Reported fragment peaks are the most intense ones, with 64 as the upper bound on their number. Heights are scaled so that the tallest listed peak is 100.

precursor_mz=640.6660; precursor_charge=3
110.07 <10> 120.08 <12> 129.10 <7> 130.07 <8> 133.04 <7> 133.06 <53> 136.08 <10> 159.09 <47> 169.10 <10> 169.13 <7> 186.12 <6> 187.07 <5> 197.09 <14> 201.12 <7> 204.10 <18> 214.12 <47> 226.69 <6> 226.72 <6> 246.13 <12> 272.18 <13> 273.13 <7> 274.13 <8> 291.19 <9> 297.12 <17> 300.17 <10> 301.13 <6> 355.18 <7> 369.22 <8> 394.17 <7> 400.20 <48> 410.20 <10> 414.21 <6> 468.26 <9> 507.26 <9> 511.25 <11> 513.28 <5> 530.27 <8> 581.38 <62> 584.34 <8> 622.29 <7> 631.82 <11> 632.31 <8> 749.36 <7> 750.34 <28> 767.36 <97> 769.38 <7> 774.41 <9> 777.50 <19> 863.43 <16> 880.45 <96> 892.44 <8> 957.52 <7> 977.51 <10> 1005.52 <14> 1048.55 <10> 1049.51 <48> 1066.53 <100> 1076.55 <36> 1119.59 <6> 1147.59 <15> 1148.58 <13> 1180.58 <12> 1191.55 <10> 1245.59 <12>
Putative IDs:
* EPQGIIAC[Carbamidomethyl]C[Carbamidomethyl]NPVPPLVR (60%)
Marked peaks:
581.38 y5
291.19 y5²⁺
777.50 y7
394.17 b4-H2O
507.26 b5-H2O
133.04 Imm-C(cam)

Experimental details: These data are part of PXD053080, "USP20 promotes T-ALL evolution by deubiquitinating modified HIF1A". Species: Homo sapiens. Sample conditions: material: cell lysate immunoprecipitate; genotype: USP20-Flag overexpression; treatment: anti-Flag (USP20-Flag) pull-down. The digestion used trypsin. The instrument used was Orbitrap Exploris 480. Note that fragments of known charge are reported as if singly charged.